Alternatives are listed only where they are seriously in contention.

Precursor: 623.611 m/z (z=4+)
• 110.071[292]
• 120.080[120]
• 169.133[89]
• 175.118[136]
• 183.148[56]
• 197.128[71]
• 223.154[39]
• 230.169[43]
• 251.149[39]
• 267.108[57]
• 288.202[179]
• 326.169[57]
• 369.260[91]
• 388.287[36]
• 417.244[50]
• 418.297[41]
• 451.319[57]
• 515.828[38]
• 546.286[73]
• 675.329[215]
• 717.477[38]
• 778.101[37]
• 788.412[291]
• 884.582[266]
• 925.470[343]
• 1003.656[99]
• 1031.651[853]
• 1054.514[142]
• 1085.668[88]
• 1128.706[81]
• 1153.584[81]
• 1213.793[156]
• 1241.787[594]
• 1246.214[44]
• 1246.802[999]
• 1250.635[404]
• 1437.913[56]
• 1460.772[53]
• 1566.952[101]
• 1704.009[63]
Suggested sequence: [TMTpro]-K[TMTpro]FFPIPVEHLEEEIR (99%)
Modifications: a TMTpro tag on the N-terminus and a TMTpro tag on K1; Molecular formula: C105[13C]14H185N23[15N]4O30; Intensity explained: 78%; Cleavages seen: 14 of 14; Order not shown by the fragments: none
Peaks accounted for: 175.118 (y1) | 288.202 (y2) | 417.244 (y3) | 546.286 (y4) | 675.329 (y5) | 788.412 (y6) | 925.470 (y7) | 1054.514 (y8) | 1153.584 (y9) | 1250.635 (y10) | 1460.772 (y12) | 369.260 (b1 2+) | 884.582 (b2) | 1031.651 (b3) | 1128.706 (b4) | 1241.787 (b5) | 1437.913 (b7) | 1566.952 (b8) | 1704.009 (b9) | 1003.656 (a3) | 1213.793 (a5) | 1246.214 (precursor 2+) | 169.133 (internal-PV-CO) | 197.128 (internal-PV) | 223.154 (internal-HL-CO) | 251.149 (internal-HL) | 267.108 (internal-EH) | 326.169 (internal-PVE) | 110.071 (imm(H)) | 120.080 (imm(F))

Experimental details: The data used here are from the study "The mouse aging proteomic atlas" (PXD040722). Sample: Mus musculus. The sample: strain: C57BL/6J; genotype: wild type; mixed in run: ages 6, 15, 24 and 30 months. Peptides were generated by digestion with trypsin. Run on Orbitrap Fusion Lumos.